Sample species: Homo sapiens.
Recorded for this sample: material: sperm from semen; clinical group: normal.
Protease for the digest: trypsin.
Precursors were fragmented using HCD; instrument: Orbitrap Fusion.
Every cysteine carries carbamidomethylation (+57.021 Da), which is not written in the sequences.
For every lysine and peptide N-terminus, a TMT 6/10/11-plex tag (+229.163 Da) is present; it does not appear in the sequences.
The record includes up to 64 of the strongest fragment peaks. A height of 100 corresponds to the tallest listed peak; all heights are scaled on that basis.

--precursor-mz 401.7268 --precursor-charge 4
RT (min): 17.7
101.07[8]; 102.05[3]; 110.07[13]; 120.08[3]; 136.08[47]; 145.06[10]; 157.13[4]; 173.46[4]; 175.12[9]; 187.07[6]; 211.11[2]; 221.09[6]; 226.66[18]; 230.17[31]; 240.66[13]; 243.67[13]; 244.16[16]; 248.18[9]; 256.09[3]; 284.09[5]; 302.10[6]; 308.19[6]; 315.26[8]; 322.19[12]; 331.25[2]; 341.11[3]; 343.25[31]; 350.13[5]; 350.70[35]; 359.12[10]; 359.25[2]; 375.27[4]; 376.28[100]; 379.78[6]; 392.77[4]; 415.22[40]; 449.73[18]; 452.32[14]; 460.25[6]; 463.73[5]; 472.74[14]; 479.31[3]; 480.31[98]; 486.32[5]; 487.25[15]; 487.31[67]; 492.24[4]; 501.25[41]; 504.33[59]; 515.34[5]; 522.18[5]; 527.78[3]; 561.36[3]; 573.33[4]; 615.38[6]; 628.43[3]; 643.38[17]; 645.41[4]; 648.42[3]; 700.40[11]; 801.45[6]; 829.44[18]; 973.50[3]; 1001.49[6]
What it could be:
* LHYGEN[+0.9840]GVQK 0.98
Elemental formula: C66[13C]8H116N16[15N]2O21; Protein match: Semenogelin-1 (SEMG1, P04279); Species: Homo sapiens; Neutral mass: 1602.878 Da
Interpreted peaks:
376.28 → y1+
504.33 → y2+
343.25 → b1+
480.31 → b2+
240.66 → b2++
643.38 → b3+
322.19 → b3++
700.40 → b4+
350.70 → b4++
829.44 → b5+
415.22 → b5++
472.74 → b6++
1001.49 → b7+
501.25 → b7++
359.25 → y1-NH3+
486.32 → y2-H2O+
487.31 → y2-NH3+
244.16 → y2-NH3++
463.73 → b6-H2O++
492.24 → b7-H2O++
315.26 → a1+
452.32 → a2+
615.38 → a3+
801.45 → a5+
973.50 → a7+
187.07 → int(GE)
221.09 → int(YG)
284.09 → int(GEN[+0.9840]-H2O)
302.10 → int(GEN[+0.9840])
350.13 → int(YGE)
359.12 → int(GEN[+0.9840]G)
101.07 → immonium Q
102.05 → immonium E
110.07 → immonium H
136.08 → immonium Y
230.17 → tag ion